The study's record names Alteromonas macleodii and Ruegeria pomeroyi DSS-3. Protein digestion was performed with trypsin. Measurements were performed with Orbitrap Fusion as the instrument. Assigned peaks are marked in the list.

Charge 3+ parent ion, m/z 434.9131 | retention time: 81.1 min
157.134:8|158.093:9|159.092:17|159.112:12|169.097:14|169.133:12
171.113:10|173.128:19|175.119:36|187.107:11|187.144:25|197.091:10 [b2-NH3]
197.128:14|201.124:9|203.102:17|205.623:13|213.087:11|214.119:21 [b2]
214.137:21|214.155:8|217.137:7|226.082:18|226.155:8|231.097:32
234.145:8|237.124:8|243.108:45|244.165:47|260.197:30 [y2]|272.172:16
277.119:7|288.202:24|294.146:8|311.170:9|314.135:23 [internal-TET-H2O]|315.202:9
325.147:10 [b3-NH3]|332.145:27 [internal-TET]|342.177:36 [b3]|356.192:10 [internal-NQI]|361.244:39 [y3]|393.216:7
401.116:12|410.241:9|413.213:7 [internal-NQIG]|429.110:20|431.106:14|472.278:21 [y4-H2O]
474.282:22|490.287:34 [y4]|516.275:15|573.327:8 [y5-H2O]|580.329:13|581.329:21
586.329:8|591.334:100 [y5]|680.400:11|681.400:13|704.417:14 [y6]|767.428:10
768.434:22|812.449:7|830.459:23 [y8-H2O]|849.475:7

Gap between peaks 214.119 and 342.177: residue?
With a residue mass of 128.059, glutamine (Q) matches the gap of 128.058.

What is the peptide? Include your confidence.
VNQIGSLTETLK (almost certain, 99%)